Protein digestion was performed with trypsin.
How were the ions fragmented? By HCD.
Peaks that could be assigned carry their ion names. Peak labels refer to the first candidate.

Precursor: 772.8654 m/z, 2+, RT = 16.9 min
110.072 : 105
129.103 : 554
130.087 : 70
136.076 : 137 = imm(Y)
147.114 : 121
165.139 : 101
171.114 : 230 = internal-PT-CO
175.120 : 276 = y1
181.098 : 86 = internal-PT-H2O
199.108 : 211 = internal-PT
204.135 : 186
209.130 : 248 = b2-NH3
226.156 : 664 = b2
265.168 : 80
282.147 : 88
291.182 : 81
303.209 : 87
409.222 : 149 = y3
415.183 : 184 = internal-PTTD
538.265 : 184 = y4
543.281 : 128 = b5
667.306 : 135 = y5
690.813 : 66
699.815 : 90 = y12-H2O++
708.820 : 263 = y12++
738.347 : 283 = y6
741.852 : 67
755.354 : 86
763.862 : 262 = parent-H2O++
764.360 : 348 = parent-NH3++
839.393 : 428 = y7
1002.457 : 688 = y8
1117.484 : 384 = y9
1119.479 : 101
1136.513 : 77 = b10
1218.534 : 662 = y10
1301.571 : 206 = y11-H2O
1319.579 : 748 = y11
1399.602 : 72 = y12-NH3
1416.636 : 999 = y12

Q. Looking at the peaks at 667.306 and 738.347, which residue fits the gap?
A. The peaks are 71.041 apart, matching alanine (A) with residue mass 71.037.

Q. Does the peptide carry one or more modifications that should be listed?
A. No, none.

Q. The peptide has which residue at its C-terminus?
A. That is arginine (R).

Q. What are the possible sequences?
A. KPTTDYTAEEYAR (0.99)

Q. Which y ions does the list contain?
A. y1, y3, y4, y5, y6, y7, y8, y9, y10, y11 and y12.

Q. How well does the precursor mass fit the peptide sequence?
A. Compared with the calculated m/z (772.8650), the error amounts to +0.5 ppm.

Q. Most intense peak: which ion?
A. The peak at m/z 1416.636 is y12: the last 12 residues (PTTDYTAEEYAR), charge 1+.